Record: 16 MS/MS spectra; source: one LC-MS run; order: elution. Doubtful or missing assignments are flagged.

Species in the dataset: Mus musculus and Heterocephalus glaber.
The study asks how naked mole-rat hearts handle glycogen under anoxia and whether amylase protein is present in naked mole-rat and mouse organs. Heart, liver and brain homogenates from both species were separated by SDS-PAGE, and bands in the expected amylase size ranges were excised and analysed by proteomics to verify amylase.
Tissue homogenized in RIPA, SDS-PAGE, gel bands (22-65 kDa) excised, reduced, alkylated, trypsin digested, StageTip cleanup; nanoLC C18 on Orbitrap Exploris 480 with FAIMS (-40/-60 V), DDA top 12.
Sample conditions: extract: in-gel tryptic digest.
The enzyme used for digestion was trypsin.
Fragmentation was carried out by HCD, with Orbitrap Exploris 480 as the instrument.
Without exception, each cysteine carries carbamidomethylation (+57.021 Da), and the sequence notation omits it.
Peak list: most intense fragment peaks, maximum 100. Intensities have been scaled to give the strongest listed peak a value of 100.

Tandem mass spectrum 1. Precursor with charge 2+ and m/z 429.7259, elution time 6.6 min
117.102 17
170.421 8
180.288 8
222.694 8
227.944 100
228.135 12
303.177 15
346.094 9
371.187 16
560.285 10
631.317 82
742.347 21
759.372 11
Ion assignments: 303.177 = y2; 560.285 = y4; 631.317 = y5; 759.372 = y6; 228.135 = b2; 742.347 = y6-NH3; 371.187 = y6-H2O++
Interpretation: VQAQEQR (0.99)
Elemental formula: C34H59N13O13
Organism: Heterocephalus glaber

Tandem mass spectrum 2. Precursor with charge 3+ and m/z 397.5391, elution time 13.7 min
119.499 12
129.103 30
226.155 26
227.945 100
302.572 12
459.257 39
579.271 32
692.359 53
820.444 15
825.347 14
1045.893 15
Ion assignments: 579.271 = y5; 692.359 = y6; 820.444 = y7; 459.257 = y8++; 226.155 = internal PK
Interpretation: ASDPKLSTTDR (0.90)
Elemental formula: C48H83N15O20
Organism: Heterocephalus glaber

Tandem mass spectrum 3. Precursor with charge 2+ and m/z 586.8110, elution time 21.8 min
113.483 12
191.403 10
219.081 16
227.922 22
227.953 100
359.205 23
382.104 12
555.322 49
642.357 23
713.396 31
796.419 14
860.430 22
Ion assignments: 359.205 = y3; 555.322 = y5; 642.357 = y6; 713.396 = y7; 860.430 = y8; 219.081 = internal AM[Oxidation]
Interpretation: AAVAM[Oxidation]ASPVPSR (0.90)
Elemental formula: C49H85N15O16S
Organism: Heterocephalus glaber

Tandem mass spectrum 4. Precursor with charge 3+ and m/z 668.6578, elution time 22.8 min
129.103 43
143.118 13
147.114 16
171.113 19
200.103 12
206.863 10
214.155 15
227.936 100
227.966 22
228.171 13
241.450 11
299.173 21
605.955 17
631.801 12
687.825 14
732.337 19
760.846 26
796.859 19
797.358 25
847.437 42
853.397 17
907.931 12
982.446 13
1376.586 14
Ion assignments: 147.114 = y1; 847.437 = y7; 732.337 = y12++; 796.859 = y13++; 853.397 = y14++; 171.113 = b2; 299.173 = b3; 129.103 = y1-H2O; 228.171 = y2-H2O; 143.118 = a2; 797.358 = y13++ iso1
Interpretation: VAQLEAQCQEPCKDTVK (0.90)
Elemental formula: C82H138N24O30S2

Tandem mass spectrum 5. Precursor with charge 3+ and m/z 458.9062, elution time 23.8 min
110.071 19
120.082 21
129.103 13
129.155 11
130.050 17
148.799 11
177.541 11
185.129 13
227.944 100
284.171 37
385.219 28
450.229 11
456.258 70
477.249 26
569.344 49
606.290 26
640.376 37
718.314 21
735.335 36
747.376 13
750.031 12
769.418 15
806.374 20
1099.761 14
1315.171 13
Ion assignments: 284.171 = y2; 385.219 = y3; 456.258 = y4; 569.344 = y5; 640.376 = y6; 769.418 = y7; 477.249 = b4; 606.290 = b5; 735.335 = b6; 806.374 = b7; 129.103 = y1-H2O; 718.314 = b6-NH3; 185.129 = internal AL; 110.071 = Imm-H; 120.082 = Imm-F
Interpretation: KSNFEEALATHK (0.99)
Elemental formula: C60H95N17O20
Organism: Heterocephalus glaber

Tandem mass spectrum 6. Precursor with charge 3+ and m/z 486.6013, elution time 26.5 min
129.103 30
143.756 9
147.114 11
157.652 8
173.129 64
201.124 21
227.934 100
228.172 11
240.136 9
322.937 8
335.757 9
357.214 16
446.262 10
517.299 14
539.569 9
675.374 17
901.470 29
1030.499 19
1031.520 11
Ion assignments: 147.114 = y1; 446.262 = y4; 517.299 = y5; 675.374 = y7; 901.470 = y9; 1030.499 = y10; 201.124 = b2; 129.103 = y1-H2O; 228.172 = y2-H2O; 173.129 = a2; 357.214 = internal VKE
Interpretation: SIVKEPESAAEAVK (0.99)
Elemental formula: C63H108N16O23
Organism: Heterocephalus glaber

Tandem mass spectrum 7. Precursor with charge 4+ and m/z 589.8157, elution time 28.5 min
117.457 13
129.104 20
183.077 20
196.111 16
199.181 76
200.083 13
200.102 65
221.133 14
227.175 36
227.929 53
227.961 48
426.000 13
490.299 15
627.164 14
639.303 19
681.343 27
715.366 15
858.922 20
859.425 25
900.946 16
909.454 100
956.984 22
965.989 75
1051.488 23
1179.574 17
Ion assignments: 490.299 = y4; 1051.488 = y9; 1179.574 = y10; 715.366 = y12++; 858.922 = y15++; 909.454 = y16++; 965.989 = y17++; 227.175 = b2; 129.104 = y1-H2O; 956.984 = y17-H2O++; 199.181 = a2; 200.102 = internal AQ; 859.425 = y15++ iso1
Interpretation: ILAQITGTEHLKESETDNTKK (0.90)
Elemental formula: C100H170N28O37

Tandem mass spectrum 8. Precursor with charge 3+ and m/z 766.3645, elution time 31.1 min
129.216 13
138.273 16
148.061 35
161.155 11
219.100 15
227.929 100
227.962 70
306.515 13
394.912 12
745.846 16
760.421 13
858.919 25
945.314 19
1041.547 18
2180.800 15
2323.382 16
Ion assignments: 148.061 = y1; 219.100 = y2; 745.846 = b13++; 858.919 = b15++
Interpretation: ALEKQNSAYNM[Oxidation]HSLLSSTSAE (0.60)

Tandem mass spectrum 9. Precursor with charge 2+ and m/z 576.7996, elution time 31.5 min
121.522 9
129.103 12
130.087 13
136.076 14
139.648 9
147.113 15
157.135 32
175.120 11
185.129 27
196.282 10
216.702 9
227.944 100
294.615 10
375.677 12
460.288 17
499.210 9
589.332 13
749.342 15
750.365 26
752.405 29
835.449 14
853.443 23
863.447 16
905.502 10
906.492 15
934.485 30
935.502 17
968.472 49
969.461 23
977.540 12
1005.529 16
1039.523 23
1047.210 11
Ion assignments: 175.120 = y1; 460.288 = y4; 589.332 = y5; 752.405 = y6; 853.443 = y7; 968.472 = y8; 185.129 = b2; 157.135 = a2; 136.076 = Imm-Y
Interpretation: LADTYETLAR (0.99)
Elemental formula: C50H81N13O18
Organism: Heterocephalus glaber

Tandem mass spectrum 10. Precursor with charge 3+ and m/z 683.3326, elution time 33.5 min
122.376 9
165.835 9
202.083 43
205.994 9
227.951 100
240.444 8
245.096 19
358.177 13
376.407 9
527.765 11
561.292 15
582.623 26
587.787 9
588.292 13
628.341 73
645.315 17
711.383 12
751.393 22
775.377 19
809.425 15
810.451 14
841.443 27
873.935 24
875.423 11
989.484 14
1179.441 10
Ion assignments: 628.341 = y5; 775.377 = y6; 989.484 = y8; 587.787 = y10++; 645.315 = y11++; 751.393 = y13++; 582.623 = y15+++; 202.083 = b2; 711.383 = y6-CH4SO; 810.451 = y7-CH4SO; 358.177 = internal PM[Oxidation]L; 588.292 = y10++ iso1
Interpretation: SNTPM[Oxidation]LVDGKDVM[Oxidation]PEINR (0.90)
Elemental formula: C84H142N24O31S2

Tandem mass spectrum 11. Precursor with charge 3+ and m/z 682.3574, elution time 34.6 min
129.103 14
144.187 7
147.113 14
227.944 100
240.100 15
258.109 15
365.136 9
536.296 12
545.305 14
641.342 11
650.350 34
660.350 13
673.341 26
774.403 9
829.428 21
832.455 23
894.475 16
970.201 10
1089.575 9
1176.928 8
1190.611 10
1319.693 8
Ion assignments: 545.305 = y5; 832.455 = y8; 1089.575 = y10; 1319.693 = y12; 660.350 = y12++; 894.475 = y16++; 258.109 = b2; 536.296 = y10-H2O++; 829.428 = y15-NH3++; 240.100 = b2-H2O
Interpretation: EQIQNLETEKSTVAEAVR (0.90)
Elemental formula: C85H145N25O33

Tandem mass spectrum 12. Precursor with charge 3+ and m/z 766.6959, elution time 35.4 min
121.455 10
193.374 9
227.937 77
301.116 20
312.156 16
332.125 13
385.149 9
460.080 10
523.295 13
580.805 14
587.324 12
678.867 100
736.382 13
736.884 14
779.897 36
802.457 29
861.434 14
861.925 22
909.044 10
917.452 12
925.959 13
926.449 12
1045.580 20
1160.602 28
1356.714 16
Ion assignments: 587.324 = y5; 802.457 = y7; 1045.580 = y10; 523.295 = y10++; 1160.602 = y11; 580.805 = y11++; 1356.714 = y13; 678.867 = y13++; 736.382 = y14++; 779.897 = y15++; 861.434 = y16++; 925.959 = y17++; 301.116 = b3; 917.452 = y17-NH3++; 312.156 = internal DPV; 736.884 = y14++ iso1
Interpretation: ADNFEYSDPVDGSVSKNQGLR (0.99)
Elemental formula: C97H148N28O37

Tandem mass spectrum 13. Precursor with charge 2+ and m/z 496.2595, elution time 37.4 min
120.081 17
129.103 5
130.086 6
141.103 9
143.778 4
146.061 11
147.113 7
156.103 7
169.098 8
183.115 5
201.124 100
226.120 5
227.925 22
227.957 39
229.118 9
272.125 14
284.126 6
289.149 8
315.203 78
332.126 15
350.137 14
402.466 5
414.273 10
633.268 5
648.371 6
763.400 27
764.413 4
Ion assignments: 147.113 = y1; 315.203 = y3; 414.273 = y4; 648.371 = y6; 763.400 = y7; 229.118 = b2; 129.103 = y1-H2O; 130.086 = y1-NH3; 201.124 = a2; 141.103 = internal PA-CO; 169.098 = internal PA; 332.126 = internal DSF-H2O; 350.137 = internal DSF; 120.081 = Imm-F
Interpretation: DIDSFVPAK (0.99)
Elemental formula: C45H70N10O15
Organism: Heterocephalus glaber

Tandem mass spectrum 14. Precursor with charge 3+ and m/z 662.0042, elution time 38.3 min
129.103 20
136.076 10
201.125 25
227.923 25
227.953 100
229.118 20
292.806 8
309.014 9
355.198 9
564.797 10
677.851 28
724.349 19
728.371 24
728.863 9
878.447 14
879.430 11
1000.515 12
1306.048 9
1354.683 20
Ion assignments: 724.349 = y6; 1000.515 = y8; 564.797 = y9++; 1354.683 = y11; 677.851 = y11++; 728.371 = y12++; 878.447 = y15++; 229.118 = b2; 129.103 = y1-H2O; 201.125 = a2; 355.198 = internal PEK; 136.076 = Imm-Y
Interpretation: VENSVTPEKYLGEEYVK (0.90)
Elemental formula: C89H138N20O31
Organism: Heterocephalus glaber

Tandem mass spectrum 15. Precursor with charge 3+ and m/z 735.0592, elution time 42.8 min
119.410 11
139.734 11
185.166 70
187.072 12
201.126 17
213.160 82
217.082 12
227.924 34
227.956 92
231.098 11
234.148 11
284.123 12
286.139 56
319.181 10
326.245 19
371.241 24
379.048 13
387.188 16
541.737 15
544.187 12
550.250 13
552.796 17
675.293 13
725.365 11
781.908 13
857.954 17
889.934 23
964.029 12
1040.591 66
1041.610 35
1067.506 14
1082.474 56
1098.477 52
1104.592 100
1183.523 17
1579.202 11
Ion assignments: 234.148 = y2; 1104.592 = y9; 552.796 = y9++; 781.908 = y13++; 889.934 = y15++; 213.160 = b2; 326.245 = b3; 1040.591 = y9-CH4SO; 185.166 = a2
Interpretation: VLIVSEDTELPYM[Oxidation]RPPLSK (0.90)
Elemental formula: C99H163N23O31S

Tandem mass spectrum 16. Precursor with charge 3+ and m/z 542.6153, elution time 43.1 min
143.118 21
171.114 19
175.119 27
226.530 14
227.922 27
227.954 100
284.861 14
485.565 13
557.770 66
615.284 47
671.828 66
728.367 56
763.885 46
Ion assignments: 175.119 = y1; 557.770 = y9++; 615.284 = y10++; 671.828 = y11++; 728.367 = y12++; 763.885 = y13++; 171.114 = b2; 143.118 = a2
Interpretation: VALLDFGATREYDR (0.90)
Elemental formula: C72H112N20O23